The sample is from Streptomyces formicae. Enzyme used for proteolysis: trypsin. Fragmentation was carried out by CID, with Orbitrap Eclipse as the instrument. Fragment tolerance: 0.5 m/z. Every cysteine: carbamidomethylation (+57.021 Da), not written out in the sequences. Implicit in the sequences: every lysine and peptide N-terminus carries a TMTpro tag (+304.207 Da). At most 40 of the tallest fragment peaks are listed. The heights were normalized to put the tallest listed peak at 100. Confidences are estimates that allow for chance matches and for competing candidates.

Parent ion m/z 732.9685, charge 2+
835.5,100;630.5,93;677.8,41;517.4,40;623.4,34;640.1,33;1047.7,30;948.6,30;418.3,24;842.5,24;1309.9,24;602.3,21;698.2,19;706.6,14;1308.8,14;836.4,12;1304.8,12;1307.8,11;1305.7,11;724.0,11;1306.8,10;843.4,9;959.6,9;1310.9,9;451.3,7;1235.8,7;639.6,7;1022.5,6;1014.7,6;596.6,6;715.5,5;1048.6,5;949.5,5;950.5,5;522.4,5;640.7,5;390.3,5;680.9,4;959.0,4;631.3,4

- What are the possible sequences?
  LVIPDTAK [99%]

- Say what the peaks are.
  - 390.3: a1
- 418.3: b1
- 451.3: y1
- 517.4: b2
- 522.4: y2
- 623.4: y3
- 630.5: b3
- 631.3: b3 iso1
- 724.0: precursor-H2O^2
- 835.5: y5
- 836.4: y5 iso1
- 842.5: b5
- 843.4: b5 iso1
- 948.6: y6
- 949.5: y6 iso1
- 1014.7: b7
- 1047.7: y7
- 1048.6: y7 iso1

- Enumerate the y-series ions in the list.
  y1, y2, y3, y5, y6 and y7.

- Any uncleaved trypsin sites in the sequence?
  None were missed.